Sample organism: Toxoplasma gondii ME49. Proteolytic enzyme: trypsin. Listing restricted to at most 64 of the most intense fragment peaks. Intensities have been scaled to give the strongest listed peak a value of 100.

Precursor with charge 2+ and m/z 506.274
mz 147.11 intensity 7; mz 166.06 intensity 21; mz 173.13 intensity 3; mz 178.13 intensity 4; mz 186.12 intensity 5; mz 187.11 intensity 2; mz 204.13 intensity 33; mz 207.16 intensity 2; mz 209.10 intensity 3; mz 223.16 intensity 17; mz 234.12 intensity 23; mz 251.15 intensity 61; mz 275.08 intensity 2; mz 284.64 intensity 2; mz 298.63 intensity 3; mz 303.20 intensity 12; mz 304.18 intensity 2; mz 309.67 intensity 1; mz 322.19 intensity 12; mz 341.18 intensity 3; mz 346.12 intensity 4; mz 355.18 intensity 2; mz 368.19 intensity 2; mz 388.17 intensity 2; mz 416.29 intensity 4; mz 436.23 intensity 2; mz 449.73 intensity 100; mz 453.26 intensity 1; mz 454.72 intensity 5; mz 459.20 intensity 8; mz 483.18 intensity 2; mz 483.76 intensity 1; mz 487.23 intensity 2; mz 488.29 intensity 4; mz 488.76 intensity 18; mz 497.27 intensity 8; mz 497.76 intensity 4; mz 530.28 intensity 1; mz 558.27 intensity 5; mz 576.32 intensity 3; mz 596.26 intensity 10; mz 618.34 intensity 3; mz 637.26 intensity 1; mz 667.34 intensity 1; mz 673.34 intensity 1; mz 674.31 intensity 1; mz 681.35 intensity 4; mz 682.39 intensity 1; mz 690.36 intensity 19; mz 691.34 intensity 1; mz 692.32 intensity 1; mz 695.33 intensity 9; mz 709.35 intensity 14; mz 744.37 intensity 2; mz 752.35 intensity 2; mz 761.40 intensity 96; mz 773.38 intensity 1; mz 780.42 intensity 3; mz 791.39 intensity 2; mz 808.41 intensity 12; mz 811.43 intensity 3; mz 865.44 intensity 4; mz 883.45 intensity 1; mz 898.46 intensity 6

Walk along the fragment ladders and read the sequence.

Precursor m/z 506.274, charge 2+, neutral mass 1010.533 Da.

y series, C-terminal end first, starting from the mass of water plus a proton (19.018):
y1 147.11: +128.09 = K
y2 204.13: +57.02 = G
y3 303.20: +99.07 = V
y4 416.29: +113.09 = L/I
y5 576.32: +160.03 = C(+57.02)
y6 690.36: +114.04 = N
y7 761.40: +71.04 = A
y8 898.46: +137.06 = H
Beyond the last y ion, up to the whole peptide (MH+): 113.08 = L/I

b series, N-terminal residue first, counted from a proton (1.007):
b2 251.15: +250.14 = tentatively H + L/I, order unknown
b3 322.19: +71.04 = A
b4 436.23: +114.04 = N
b5 596.26: +160.03 = C(+57.02)
b6 709.35: +113.09 = L/I
b7 808.41: +99.06 = V
b8 865.44: +57.03 = G
Going from the last b ion to the whole peptide (MH+ minus water): 128.09 = K

The matching sequence is LHANC(+57.02)LVGK, which has a calculated mass of 1010.533 Da. Note that the steps do not separate L from I.

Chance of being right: 99%
Assignments:
147.11 → y1
186.12 → y2-H2O
187.11 → y2-NH3
204.13 → y2
209.10 → int HA
223.16 → a2
251.15 → b2
275.08 → int NC(+57.02)
298.63 → b5^2
303.20 → y3
304.18 → b3-H2O
322.19 → b3
346.12 → int ANC(+57.02)
355.18 → b6^2
388.17 → int NC(+57.02)L
416.29 → y4
436.23 → b4
449.73 → y8^2
459.20 → int ANC(+57.02)L
483.18 → int HANC(+57.02)
487.23 → int NC(+57.02)LV
497.27 → precursor-H2O^2
497.76 → precursor-NH3^2
576.32 → y5
596.26 → b5
673.34 → y6-NH3
681.35 → a6
690.36 → y6
691.34 → b6-H2O
692.32 → b6-NH3
709.35 → b6
744.37 → y7-NH3
761.40 → y7
780.42 → a7
791.39 → b7-NH3
808.41 → b7
865.44 → b8
898.46 → y8